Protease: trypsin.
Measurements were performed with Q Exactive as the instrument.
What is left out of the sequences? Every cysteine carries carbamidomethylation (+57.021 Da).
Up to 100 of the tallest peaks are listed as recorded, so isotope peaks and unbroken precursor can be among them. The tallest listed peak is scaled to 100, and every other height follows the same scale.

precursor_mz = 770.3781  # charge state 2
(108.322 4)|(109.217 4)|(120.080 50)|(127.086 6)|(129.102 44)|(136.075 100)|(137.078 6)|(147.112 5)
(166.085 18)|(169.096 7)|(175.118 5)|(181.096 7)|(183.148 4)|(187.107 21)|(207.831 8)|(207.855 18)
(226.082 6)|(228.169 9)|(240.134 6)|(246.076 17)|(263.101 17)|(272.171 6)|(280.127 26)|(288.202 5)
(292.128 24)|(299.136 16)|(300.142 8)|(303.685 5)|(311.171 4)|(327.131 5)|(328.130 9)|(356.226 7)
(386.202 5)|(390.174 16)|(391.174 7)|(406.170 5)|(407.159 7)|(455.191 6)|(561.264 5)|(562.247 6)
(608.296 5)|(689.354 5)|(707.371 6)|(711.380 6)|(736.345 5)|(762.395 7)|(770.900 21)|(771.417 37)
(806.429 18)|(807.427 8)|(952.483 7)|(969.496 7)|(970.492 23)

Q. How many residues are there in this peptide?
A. The peptide is 12 residues long.

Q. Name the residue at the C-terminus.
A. F = phenylalanine.

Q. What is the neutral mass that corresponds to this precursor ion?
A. 1538.742 Da, from (m/z − 1.00728) × 2.

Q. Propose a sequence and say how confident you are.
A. VKQTSYVYYQNF (99%)

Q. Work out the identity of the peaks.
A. F immonium at 120.080; Y immonium at 136.075; Y immonium iso1 at 137.078; y1 at 166.085; b2 at 228.169; y2-17 at 263.101; y2 at 280.127; internal YQ at 292.128; internal YY-28 at 299.136; internal YY at 327.131; b3 at 356.226; y3-18 at 390.174; y3-18 iso1 at 391.174; internal YQN at 406.170; internal YYQ at 455.191; b6-18 at 689.354; b6 at 707.371; b7 at 806.429; b7 iso1 at 807.427; b8-17 at 952.483; b8 at 969.496

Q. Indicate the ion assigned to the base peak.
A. That's Y immonium at m/z 136.075, in other words the immonium ion of tyrosine.